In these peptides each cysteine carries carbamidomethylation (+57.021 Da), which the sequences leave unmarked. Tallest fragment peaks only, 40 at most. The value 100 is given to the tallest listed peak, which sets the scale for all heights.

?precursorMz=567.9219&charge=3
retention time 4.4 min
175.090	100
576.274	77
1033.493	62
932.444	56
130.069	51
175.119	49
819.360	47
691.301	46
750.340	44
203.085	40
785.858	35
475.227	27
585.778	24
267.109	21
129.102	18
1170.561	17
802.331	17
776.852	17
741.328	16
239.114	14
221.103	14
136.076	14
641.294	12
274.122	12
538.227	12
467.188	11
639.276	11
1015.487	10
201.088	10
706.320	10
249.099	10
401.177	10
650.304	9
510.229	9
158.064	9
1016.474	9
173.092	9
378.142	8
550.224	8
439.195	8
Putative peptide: MASKEMFEDTVEER 0.90
Mods: none
Calculated monoisotopic mass: 1700.7386 Da
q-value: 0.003
Protein: Histone-binding protein RBBP7 (RBBP7, Q16576)
Residues: 1-14
Species: Homo sapiens
Order not fixed by the main ion series: S3-F7, E8-E13
Explained peaks:
mz,ion
175.090,a2
175.119,y1
203.085,b2
439.195,y7(2+)
741.328,y12-H2O(2+)
750.340,y12(2+)
776.852,y13-H2O(2+)
785.858,y13(2+)

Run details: The biological source of the sample is Homo sapiens. The sample: strain: MDA-MB-468; material: cell lysate; extract: anti-Flag immunopurification, on-bead digest. Enzyme used for proteolysis: trypsin. MS instrument: Q Exactive Plus | fragmentation: HCD.